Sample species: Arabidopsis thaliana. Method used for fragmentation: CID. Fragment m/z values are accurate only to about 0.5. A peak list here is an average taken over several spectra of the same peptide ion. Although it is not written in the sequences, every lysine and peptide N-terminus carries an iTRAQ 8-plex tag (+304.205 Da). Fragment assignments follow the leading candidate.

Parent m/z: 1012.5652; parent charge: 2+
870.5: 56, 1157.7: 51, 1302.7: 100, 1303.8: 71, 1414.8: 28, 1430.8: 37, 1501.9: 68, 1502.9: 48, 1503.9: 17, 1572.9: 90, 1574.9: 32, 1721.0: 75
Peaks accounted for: 1302.7: y13, 1572.9: y16, 1303.8: y13 isotope, 1501.9: y15, 1502.9: y15 isotope, 1430.8: y14
Best hit: FAAQFPGLNGLGLSTAR (prob. 90%)
Elemental formula: C85[13C]7H146N25[15N]O25
Bond coverage: 4 of 16
Protein: Germin-like protein subfamily 3 member 1 (GLP1, P94040)
Residues: 72-88
Species: Arabidopsis thaliana
Stretches of unproven order: F5-R17